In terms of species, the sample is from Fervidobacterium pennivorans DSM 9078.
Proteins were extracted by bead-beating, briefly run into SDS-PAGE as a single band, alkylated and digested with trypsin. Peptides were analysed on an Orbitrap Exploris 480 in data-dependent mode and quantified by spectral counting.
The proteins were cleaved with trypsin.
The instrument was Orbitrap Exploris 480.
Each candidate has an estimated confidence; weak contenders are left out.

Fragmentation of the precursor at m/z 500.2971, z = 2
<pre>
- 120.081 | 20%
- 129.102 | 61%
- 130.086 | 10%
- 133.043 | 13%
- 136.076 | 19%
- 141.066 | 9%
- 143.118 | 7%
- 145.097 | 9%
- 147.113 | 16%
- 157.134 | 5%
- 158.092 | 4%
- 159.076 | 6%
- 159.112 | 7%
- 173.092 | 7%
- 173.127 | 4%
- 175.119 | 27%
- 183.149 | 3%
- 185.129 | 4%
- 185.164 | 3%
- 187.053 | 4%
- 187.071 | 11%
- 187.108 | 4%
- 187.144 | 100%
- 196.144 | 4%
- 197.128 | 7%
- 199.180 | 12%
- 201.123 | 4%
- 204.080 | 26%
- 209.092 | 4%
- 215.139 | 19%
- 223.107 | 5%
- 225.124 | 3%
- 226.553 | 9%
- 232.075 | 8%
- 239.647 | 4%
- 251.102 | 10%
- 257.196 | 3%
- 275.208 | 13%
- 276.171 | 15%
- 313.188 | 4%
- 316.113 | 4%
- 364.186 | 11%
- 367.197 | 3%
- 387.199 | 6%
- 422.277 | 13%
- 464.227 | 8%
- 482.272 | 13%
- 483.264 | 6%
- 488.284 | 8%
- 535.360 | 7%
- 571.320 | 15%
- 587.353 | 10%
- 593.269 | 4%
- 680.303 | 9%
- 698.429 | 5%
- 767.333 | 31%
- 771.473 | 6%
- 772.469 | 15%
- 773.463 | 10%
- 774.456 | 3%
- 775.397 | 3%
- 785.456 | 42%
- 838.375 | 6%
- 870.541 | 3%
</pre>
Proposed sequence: TLSYIFKK
Est. probability: 99%
Calculated mass: 998.5801 Da; Matched intensity: 47%; From protein: Periplasmic protein involved in polysaccharide export (Ferpe_0100, H9U9R9); Position in protein: 669-676
Labelled peaks: immonium F at 120.081; y1-H2O at 129.102; y1-NH3 at 130.086; immonium Y at 136.076; y1 at 147.113; a2 at 187.144; b2-H2O at 197.128; b2 at 215.139; y2-H2O at 257.196; y2 at 275.208; int(LSY) at 364.186; y3 at 422.277; y4 at 535.360; y5 at 698.429; y6 at 785.456